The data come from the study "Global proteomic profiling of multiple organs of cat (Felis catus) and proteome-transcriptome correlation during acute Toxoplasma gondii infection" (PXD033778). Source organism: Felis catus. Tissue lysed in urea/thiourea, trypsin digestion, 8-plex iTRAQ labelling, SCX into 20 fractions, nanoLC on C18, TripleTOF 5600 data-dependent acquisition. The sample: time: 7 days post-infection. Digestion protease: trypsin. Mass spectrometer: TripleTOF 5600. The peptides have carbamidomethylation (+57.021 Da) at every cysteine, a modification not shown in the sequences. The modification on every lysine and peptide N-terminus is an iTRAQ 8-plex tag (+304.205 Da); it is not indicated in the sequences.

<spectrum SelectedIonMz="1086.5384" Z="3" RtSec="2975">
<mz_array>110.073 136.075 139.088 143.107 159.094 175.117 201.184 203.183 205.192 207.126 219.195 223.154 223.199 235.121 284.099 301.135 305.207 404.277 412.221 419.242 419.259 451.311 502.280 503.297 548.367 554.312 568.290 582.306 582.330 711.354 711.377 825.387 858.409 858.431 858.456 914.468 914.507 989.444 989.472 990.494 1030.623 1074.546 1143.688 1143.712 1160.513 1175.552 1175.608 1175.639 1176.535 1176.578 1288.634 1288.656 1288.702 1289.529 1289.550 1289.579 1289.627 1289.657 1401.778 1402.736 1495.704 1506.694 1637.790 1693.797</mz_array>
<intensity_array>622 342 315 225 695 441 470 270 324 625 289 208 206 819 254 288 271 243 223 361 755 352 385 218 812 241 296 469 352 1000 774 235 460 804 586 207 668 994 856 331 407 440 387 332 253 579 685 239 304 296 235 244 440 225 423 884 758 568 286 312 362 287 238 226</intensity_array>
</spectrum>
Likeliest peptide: NYEFMWNPHLGYILTCPSNLGTGLR
How sure: very strong
Close rivals: nothing close
Formula: C141[13C]7H221N38[15N]O40S2; Precursor mass error: -5.2 ppm; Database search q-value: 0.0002; Species: Felis catus; Precursor neutral mass: 3256.593 Da; Order taken from the database: P8-G11, L14-T15, P17-L20, G21-L24
Annotation: 110.073 [imm(H)], 136.075 [imm(Y)], 159.094 [imm(W)], 175.117 [y1], 412.221 [int. PSNL], 419.259 [b1], 503.297 [y5], 568.290 [int. PHLGY], 582.330 [b2], 711.354 [b3], 858.431 [b4], 914.507 [y9], 989.472 [b5], 1074.546 [y10], 1175.552 [b6], 1288.656 [y12], 1289.579 [b7], 1401.778 [y13], 1506.694 [b9-NH3], 1693.797 [b11]